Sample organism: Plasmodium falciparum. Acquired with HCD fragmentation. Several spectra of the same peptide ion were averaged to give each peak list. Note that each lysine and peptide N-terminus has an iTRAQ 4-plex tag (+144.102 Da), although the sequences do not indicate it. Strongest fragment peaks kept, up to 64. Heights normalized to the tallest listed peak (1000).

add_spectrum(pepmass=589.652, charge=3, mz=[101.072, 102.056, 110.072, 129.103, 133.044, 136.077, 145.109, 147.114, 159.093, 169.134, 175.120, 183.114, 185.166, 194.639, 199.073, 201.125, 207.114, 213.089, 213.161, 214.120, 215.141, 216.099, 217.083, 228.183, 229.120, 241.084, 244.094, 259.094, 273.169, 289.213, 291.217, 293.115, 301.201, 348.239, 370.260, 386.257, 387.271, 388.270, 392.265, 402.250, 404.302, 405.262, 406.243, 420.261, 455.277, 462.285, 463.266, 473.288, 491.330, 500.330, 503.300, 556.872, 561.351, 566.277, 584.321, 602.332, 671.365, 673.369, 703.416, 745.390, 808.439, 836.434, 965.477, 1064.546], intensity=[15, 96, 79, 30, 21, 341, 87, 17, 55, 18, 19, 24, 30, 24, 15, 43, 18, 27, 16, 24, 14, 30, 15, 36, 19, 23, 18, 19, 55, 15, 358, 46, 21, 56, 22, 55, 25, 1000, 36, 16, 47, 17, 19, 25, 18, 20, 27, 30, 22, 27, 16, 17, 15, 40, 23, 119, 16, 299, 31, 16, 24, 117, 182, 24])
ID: QISEAYEVLSDPK
Confidence: high, 99%
Bonds covered: 11 of 12
Fragment ions:
101.072	immonium Q
102.056	immonium E
136.077	immonium Y
145.109	intact tag
183.114	internal-IS-H2O
185.166	internal-VL-CO
194.639	y2++
199.073	internal-SE-H2O
201.125	internal-IS
213.089	internal-DP
213.161	internal-VL
217.083	internal-SE
229.120	internal-EV
273.169	b1
291.217	y1
293.115	internal-YE
370.260	y2-H2O
386.257	b2
388.270	y2
455.277	b3-H2O
473.288	b3
503.300	y3
584.321	b4-H2O
602.332	b4
673.369	b5
703.416	y5
808.439	a6
836.434	b6
965.477	b7
1064.546	b8